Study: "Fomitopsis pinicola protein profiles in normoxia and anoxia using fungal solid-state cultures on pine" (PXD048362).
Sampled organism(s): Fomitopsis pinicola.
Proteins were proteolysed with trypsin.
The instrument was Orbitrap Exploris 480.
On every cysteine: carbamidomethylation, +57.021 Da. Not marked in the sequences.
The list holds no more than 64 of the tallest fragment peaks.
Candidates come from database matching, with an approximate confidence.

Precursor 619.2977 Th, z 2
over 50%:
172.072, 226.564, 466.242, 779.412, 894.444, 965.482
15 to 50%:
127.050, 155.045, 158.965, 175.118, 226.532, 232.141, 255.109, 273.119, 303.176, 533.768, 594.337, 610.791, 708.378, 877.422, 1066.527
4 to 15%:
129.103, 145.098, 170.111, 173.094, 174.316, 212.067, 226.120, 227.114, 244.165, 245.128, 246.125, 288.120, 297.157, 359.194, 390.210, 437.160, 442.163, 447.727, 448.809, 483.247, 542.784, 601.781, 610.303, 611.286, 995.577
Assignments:
ion	m/z
y1+ +R	175.118
y2+ +G	232.141
y3+ +A	303.176
y4+ +Y	466.242
y5+ +K	594.337
y6+ +N	708.378
y7+ +A	779.412
y7++	390.210
y8+ +D	894.444
y8++	447.727
y9+ +A	965.482
y9++	483.247
y10+ +T	1066.527
y10++	533.768
b2+ +GN	172.072
b3+ +T	273.119
y8-NH3+	877.422
b2-NH3+	155.045
b3-H2O+	255.109
b5-NH3+	442.163
a3+	245.128
prec-H2O++	610.303
prec-NH3++	610.791
internal TA-CO	145.098
internal TA	173.094
internal TAD	288.120
Best candidate: GNTADANKYAGR
Posterior probability: 0.99
Elemental formula: C50H80N18O19
Theoretical neutral mass: 1236.5847 Da
Precursor error: -3.1 ppm
Explained intensity: 72%
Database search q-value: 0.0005
Protein match: Glycoside hydrolase family 92 protein (FOMPIDRAFT_62080, S8F5G2)
Protein positions: 509-520
Order taken from the database: G1-N2